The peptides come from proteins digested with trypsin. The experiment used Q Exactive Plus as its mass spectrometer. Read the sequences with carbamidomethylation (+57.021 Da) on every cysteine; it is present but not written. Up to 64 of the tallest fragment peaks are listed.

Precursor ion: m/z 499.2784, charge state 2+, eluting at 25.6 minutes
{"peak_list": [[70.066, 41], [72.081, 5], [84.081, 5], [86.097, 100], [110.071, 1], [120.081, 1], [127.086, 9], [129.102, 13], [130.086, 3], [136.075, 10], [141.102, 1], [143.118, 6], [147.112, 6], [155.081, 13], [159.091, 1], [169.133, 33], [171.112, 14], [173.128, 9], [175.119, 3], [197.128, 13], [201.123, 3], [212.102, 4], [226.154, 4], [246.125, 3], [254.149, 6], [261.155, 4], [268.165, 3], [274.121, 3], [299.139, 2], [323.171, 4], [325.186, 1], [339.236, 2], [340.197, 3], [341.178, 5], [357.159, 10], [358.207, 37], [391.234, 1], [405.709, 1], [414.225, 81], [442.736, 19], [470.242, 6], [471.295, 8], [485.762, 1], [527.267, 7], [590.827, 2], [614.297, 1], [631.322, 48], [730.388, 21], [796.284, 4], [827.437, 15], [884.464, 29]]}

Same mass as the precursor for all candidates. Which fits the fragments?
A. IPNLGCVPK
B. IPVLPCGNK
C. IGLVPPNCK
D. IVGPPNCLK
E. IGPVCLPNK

E fits best.

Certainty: 99%
Fragment matches: 147.11 (y1) | 261.16 (y2) | 358.21 (y3) | 471.30 (y4) | 631.32 (y5) | 730.39 (y6) | 827.44 (y7) | 414.23 (y7(2+)) | 884.46 (y8) | 442.74 (y8(2+)) | 171.11 (b2) | 268.17 (b3) | 527.27 (b5) | 129.10 (y1-H2O) | 130.09 (y1-NH3) | 340.20 (y3-H2O) | 341.18 (y3-NH3) | 614.30 (y5-NH3) | 405.71 (y7-NH3(2+)) | 143.12 (a2) | 127.09 (int(GP-CO)) | 155.08 (int(GP)) | 169.13 (int(PV-CO)) | 197.13 (int(PV)) | 212.10 (int(PN)) | 246.13 (int(CL-CO)) | 254.15 (int(GPV)) | 274.12 (int(CL)) | 325.19 (int(LPN)) | 357.16 (int(PVC)) | 470.24 (int(PVCL)) | 70.07 (immonium P) | 72.08 (immonium V) | 84.08 (immonium K-NH3) | 86.10 (immonium L/I)